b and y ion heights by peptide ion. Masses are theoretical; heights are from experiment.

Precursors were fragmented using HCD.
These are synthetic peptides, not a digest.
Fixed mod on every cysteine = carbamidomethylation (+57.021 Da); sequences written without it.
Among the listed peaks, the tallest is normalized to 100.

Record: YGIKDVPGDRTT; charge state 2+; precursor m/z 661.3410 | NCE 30
120.066 : 3 y1
221.092 : 10 b2
334.176 : 6 b3
377.214 : 9 y3
462.271 : 4 b4
494.757 : 39 y9²⁺
549.263 : 5 y5
551.299 : 12 y10²⁺
577.298 : 20 b5
579.809 : 12 y11²⁺
601.812 : 4 b11²⁺
646.315 : 100 y6
676.366 : 30 b6
745.384 : 32 y7
773.419 : 1 b7
860.411 : 50 y8
945.468 : 2 b9
988.506 : 17 y9
1101.569 : 2 b10

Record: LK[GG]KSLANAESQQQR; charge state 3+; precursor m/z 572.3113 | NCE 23
175.119 : 7 y1
280.151 : 3 y4²⁺
303.178 : 9 y2
323.667 : 11 y5²⁺
378.242 : 4 b6²⁺
388.188 : 8 y6²⁺
423.707 : 10 y7²⁺
431.236 : 18 y3
435.264 : 9 b7²⁺
470.782 : 35 b8²⁺
480.728 : 10 y8²⁺
535.304 : 61 b9²⁺
559.295 : 20 y4
578.820 : 19 b10²⁺
642.849 : 11 b11²⁺
646.327 : 100 y5
680.352 : 17 y12²⁺
684.440 : 8 b5
706.878 : 14 b12²⁺
755.477 : 16 b6
770.908 : 8 b13²⁺
775.369 : 51 y6
801.421 : 7 y13²⁺
846.406 : 23 y7
869.520 : 8 b7
940.557 : 7 b8
960.449 : 7 y8
1069.600 : 4 b9

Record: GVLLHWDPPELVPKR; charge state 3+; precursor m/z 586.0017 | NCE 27
157.097 : 4 b2
175.119 : 5 y1
200.637 : 4 y3²⁺
250.171 : 4 y4²⁺
270.181 : 14 b3
306.713 : 6 y5²⁺
383.265 : 2 b4
400.267 : 48 y3
411.219 : 3 b7²⁺
419.761 : 14 y7²⁺
459.745 : 8 b8²⁺
468.287 : 100 y8²⁺
499.335 : 17 y4
508.272 : 7 b9²⁺
520.324 : 9 b5
525.801 : 3 y9²⁺
572.793 : 12 b10²⁺
612.419 : 19 y5
618.840 : 7 y10²⁺
629.335 : 8 b11²⁺
678.869 : 2 b12²⁺
687.370 : 22 y11²⁺
706.404 : 4 b6
741.462 : 14 y6
743.912 : 6 y12²⁺
800.454 : 8 y13²⁺
821.430 : 47 b7
838.515 : 16 y7
918.483 : 8 b8
935.567 : 8 y8
1050.594 : 2 y9
1144.579 : 10 b10
1236.674 : 1 y10
1257.663 : 5 b11

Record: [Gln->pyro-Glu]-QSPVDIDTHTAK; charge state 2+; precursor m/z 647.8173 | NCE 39
147.113 : 41 y1
199.071 : 8 b2
218.150 : 26 y2
296.124 : 100 b3
319.198 : 56 y3
395.193 : 26 b4
456.257 : 51 y4
510.219 : 28 b5
548.785 : 10 y10²⁺
557.304 : 74 y5
623.304 : 5 b6
672.331 : 74 y6
785.415 : 49 y7
900.442 : 90 y8
999.511 : 31 y9

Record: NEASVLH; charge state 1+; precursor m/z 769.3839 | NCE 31
156.077 : 100 y1
244.093 : 72 b2
269.161 : 89 y2
315.130 : 48 b3
368.229 : 30 y3
402.162 : 53 b4
455.261 : 15 y4
501.230 : 17 b5
526.298 : 23 y5
614.314 : 14 b6

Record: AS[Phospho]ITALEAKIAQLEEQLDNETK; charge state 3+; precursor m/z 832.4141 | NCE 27
147.113 : 18 y1
248.160 : 13 y2
491.246 : 12 y4
606.273 : 46 y5
673.825 : 13 y11²⁺
719.357 : 42 y6
829.933 : 20 y14²⁺
847.416 : 29 y7
865.452 : 43 y15²⁺
929.973 : 77 y16²⁺
976.458 : 66 y8
986.515 : 90 y17²⁺
1022.034 : 85 y18²⁺
1072.558 : 100 y19²⁺
1105.501 : 75 y9
1129.100 : 21 y20²⁺
1218.585 : 26 y10
1417.681 : 12 y12

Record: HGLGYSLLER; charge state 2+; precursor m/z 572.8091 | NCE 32
175.119 : 21 y1
195.088 : 67 b2
304.162 : 4 y2
308.172 : 16 b3
365.193 : 5 b4
417.246 : 6 y3
528.257 : 5 b5
530.330 : 3 y4
615.289 : 2 b6
617.362 : 11 y5
728.373 : 4 b7
780.425 : 8 y6
837.446 : 53 y7
841.457 : 3 b8
950.531 : 48 y8
970.499 : 3 b9
1007.552 : 100 y9

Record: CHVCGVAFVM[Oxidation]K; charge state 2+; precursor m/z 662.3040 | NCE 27
147.113 : 16 y1
294.148 : 43 y2
298.097 : 100 b2
392.665 : 3 b7²⁺
393.217 : 15 y3
397.165 : 52 b3
466.199 : 8 b8²⁺
515.734 : 3 b9²⁺
540.285 : 15 y4
557.196 : 17 b4
582.289 : 29 y10²⁺
611.322 : 16 y5
614.217 : 3 b5
713.286 : 21 b6
767.412 : 16 y7
784.323 : 26 b7
927.443 : 57 y8
931.391 : 38 b8
1026.511 : 53 y9
1030.460 : 37 b9
1177.495 : 12 b10

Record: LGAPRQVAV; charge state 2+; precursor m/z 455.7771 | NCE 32
118.086 : 38 y1
171.113 : 89 b2
189.123 : 30 y2
242.150 : 14 b3
288.192 : 1 y3
312.185 : 17 b6²⁺
335.206 : 4 y6²⁺
339.203 : 8 b4
361.719 : 8 b7²⁺
495.304 : 7 b5
572.352 : 5 y5
623.362 : 49 b6
669.404 : 95 y6
722.431 : 55 b7
740.441 : 26 y7
793.468 : 38 b8
797.463 : 100 y8

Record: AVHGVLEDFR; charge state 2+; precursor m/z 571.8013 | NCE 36
175.119 : 27 y1
308.172 : 20 b3
322.187 : 100 y2
365.193 : 12 b4
437.214 : 6 y3
464.262 : 5 b5
486.749 : 31 y8²⁺
566.257 : 4 y4
679.341 : 16 y5
778.409 : 15 y6
821.415 : 3 b8
835.431 : 79 y7
972.490 : 15 y8

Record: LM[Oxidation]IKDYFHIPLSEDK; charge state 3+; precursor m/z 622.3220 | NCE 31
147.113 : 6 y1
261.127 : 14 b2
262.140 : 13 y2
344.679 : 9 y6²⁺
374.211 : 3 b3
391.182 : 3 y3
469.751 : 3 y8²⁺
478.214 : 11 y4
532.765 : 48 b8²⁺
589.307 : 10 b9²⁺
591.298 : 5 y5
617.333 : 3 b5
624.817 : 2 y10²⁺
682.330 : 3 y11²⁺
688.351 : 100 y6
746.378 : 5 y12²⁺
780.396 : 2 b6
801.435 : 11 y7
802.920 : 9 y13²⁺
859.927 : 2 b14²⁺
876.437 : 1 y14²⁺
927.464 : 13 b7
938.494 : 3 y8
1064.523 : 6 b8
1177.607 : 3 b9

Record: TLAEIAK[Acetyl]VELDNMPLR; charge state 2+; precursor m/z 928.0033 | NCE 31
175.119 : 10 y1
215.139 : 34 b2
286.176 : 21 b3
385.256 : 37 y3
415.219 : 43 b4
516.296 : 16 y4
528.303 : 10 b5
599.340 : 4 b6
630.339 : 38 y5
745.366 : 20 y6
769.445 : 6 b7
858.450 : 37 y7
987.493 : 83 y8
1086.561 : 86 y9
1256.667 : 72 y10
1327.704 : 100 y11
1440.788 : 32 y12
1569.830 : 11 y13
1640.868 : 6 y14

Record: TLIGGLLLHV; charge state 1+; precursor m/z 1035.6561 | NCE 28
255.145 : 70 y2
368.229 : 51 y3
442.266 : 15 b5
481.313 : 27 y4
555.350 : 57 b6
651.419 : 13 y6
668.434 : 76 b7
708.440 : 32 y7
781.518 : 38 b8
821.524 : 17 y8
918.577 : 100 b9

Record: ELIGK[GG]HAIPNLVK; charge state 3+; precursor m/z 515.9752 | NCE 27
147.113 : 12 y1
243.134 : 13 b2
246.181 : 4 y2
285.684 : 5 y5²⁺
359.265 : 1 y3
446.274 : 9 y8²⁺
567.343 : 25 y9²⁺
570.361 : 48 y5
594.330 : 2 b10²⁺
595.854 : 100 y10²⁺
650.872 : 1 b11²⁺
652.396 : 76 y11²⁺
683.445 : 7 y6
708.938 : 6 y12²⁺
754.482 : 8 y7
891.541 : 7 y8